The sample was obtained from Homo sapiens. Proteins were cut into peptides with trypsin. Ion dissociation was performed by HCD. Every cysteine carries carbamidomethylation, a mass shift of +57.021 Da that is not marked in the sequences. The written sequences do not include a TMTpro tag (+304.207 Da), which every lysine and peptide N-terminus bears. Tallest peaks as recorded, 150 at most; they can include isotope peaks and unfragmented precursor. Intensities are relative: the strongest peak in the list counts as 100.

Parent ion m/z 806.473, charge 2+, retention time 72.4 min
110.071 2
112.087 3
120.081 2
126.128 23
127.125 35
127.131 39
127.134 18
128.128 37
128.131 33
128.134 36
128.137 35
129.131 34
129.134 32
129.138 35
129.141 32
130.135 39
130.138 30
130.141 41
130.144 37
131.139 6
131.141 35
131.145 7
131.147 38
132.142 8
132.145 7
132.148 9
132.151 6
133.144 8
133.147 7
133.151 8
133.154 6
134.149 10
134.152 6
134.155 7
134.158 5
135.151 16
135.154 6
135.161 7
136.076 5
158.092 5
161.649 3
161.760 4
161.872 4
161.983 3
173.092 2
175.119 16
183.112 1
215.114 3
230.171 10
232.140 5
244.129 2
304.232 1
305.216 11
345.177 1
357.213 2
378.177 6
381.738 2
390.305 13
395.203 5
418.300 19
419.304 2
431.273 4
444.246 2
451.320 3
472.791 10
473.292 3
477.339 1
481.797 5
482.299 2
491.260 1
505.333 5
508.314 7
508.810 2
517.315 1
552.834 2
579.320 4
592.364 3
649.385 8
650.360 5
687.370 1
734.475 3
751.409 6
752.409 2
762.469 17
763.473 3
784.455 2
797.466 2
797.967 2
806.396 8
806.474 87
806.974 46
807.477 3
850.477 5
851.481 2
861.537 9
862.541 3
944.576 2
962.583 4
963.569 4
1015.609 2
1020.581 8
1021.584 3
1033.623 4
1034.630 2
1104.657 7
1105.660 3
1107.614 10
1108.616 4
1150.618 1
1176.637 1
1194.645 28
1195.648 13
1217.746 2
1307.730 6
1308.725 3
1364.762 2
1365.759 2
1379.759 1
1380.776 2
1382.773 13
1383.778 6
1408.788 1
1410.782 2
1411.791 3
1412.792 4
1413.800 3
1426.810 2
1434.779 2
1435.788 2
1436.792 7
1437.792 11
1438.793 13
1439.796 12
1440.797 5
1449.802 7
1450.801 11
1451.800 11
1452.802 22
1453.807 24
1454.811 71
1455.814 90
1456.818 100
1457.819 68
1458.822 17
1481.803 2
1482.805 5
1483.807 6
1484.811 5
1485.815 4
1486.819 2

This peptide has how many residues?
13 amino acid residues.

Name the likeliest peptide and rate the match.
LSSGLVTAALYGR
Certainty: 99%
Could also be: none found

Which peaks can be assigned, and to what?
112.087 R-NH3 immonium, 126.128 tag reporter, 127.125 tag reporter, 127.131 tag reporter, 127.134 tag reporter, 128.128 tag reporter, 128.131 tag reporter, 128.134 tag reporter, 128.137 tag reporter, 129.131 tag reporter, 129.134 tag reporter, 129.138 tag reporter, 129.141 tag reporter, 130.135 tag reporter, 130.138 tag reporter, 130.141 tag reporter, 130.144 tag reporter, 131.139 tag reporter, 131.141 tag reporter, 131.145 tag reporter, 131.147 tag reporter, 132.142 tag reporter, 132.145 tag reporter, 132.148 tag reporter, 132.151 tag reporter, 133.144 tag reporter, 133.147 tag reporter, 133.151 tag reporter, 133.154 tag reporter, 134.149 tag reporter, 134.152 tag reporter, 134.155 tag reporter, 134.158 tag reporter, 135.151 tag reporter, 135.154 tag reporter, 135.161 tag reporter, 136.076 Y immonium, 158.092 y1-NH3, 175.119 y1, 215.114 y2-NH3, 232.140 y2, 244.129 internal TAA, 305.216 cleaved tag, 345.177 internal SSGL, 357.213 internal SGLV, 378.177 y3-NH3, 390.305 a1, 395.203 y3, 418.300 b1, 419.304 b1 isotope, 477.339 a2, 491.260 y4-NH3, 505.333 b2, 579.320 y5, 592.364 b3, 649.385 b4, 650.360 y6, 734.475 a5, 751.409 y7, 752.409 y7 isotope, 762.469 b5, 763.473 b5 isotope, 797.466 p-H2O++, 797.967 p-H2O++ isotope, 806.474 p++, 806.974 p++ isotope, 807.477 p++ 2nd isotope, 850.477 y8, 851.481 y8 isotope, 861.537 b6, 862.541 b6 isotope, 944.576 b7-H2O, 962.583 b7, 963.569 y9, 1015.609 b8-H2O, 1020.581 y10, 1021.584 y10 isotope, 1033.623 b8, 1034.630 b8 isotope, 1104.657 b9, 1105.660 b9 isotope, 1107.614 y11, 1108.616 y11 isotope, 1176.637 y12-H2O, 1194.645 y12, 1195.648 y12 isotope, 1217.746 b10

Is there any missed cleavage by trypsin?
None were missed.

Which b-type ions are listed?
b1, b2, b3, b4, b5, b6, b7, b8, b9 and b10.

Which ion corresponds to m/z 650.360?
m/z 650.360 corresponds to y6, i.e. the last 6 residues (AALYGR), charge 1+.

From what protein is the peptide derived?
Biotinidase (BTD, P43251), residues 526 to 538.